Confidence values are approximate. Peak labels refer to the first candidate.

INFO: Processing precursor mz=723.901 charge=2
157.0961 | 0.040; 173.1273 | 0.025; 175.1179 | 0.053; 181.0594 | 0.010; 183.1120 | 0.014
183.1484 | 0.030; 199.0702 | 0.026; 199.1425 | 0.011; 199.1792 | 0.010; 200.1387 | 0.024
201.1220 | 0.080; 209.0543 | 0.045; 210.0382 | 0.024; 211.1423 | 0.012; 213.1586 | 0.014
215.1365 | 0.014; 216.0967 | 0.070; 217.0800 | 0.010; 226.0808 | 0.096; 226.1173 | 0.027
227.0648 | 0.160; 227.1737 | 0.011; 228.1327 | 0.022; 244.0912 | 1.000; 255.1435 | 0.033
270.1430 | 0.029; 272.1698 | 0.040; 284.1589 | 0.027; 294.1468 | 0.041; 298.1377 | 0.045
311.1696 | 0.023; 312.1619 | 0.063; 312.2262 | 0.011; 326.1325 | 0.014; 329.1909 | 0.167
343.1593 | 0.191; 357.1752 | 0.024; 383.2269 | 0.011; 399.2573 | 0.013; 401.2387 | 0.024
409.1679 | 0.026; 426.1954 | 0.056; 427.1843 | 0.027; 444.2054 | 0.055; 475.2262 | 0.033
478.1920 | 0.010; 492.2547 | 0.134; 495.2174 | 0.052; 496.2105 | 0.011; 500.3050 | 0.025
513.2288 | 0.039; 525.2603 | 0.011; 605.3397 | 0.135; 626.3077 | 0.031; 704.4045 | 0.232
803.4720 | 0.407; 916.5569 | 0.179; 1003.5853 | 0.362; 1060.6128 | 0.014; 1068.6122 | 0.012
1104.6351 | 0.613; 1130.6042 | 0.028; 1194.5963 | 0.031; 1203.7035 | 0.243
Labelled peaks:
175.1179 y1
272.1698 y2
329.1909 y3
492.2547 y4
605.3397 y5
704.4045 y6
803.4720 y7
916.5569 y8
1003.5853 y9
1104.6351 y10
1203.7035 y11
244.0912 b2
343.1593 b3
444.2054 b4
255.1435 y2-NH3
312.1619 y3-NH3
475.2262 y4-NH3
226.0808 b2-H2O
227.0648 b2-NH3
326.1325 b3-NH3
426.1954 b4-H2O
427.1843 b4-NH3
513.2288 b5-H2O
626.3077 b6-H2O
216.0967 a2
173.1273 int. VT-CO
183.1120 int. VT-H2O
199.1425 int. VV
200.1387 int. QV-CO
201.1220 int. VT
213.1586 int. IV
228.1327 int. QV
312.2262 int. IVV
399.2573 int. SIVV
401.2387 int. VTSI
Putative peptide: DQVTSIVVLYGPR (0.99)
Monoisotopic mass: 1445.7878 Da
Matched intensity: 87%

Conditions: enzyme=trypsin. Measured on Q Exactive.